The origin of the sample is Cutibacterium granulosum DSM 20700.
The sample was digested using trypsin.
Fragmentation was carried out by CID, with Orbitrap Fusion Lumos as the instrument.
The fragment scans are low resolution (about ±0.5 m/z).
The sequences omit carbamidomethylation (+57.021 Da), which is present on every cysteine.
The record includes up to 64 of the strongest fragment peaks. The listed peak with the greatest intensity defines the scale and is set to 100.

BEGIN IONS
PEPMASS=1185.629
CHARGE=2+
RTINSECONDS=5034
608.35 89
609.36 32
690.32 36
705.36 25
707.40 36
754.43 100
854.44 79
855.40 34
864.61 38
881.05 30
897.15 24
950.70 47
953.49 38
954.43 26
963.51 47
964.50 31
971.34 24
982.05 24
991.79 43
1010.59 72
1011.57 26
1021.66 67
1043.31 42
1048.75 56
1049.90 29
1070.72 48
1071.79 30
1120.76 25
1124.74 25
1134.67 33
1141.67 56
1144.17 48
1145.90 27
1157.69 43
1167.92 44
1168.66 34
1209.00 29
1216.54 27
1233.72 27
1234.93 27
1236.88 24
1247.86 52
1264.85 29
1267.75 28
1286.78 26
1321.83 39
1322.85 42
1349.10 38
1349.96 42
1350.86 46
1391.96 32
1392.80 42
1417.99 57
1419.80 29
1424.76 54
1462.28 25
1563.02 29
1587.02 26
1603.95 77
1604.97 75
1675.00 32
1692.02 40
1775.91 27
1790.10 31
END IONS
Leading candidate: AGFIGIHAWGILESIDVLTMAR (confidence 90%)
Elemental formula: C109H172N28O29S
Calculated mass: 2369.2566 Da
Explained intensity: 24%
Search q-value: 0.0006
Fragment assignments:
1603.95,y14
1604.97,y14 M+1
1010.59,b10
1417.99,y13
1247.86,y11
991.79,y18++
953.49,b9
690.32,y6
1134.67,y10
1675.00,y15
1587.02,y14-NH3
1011.57,b10 M+1
954.43,b9 M+1
1236.88,b12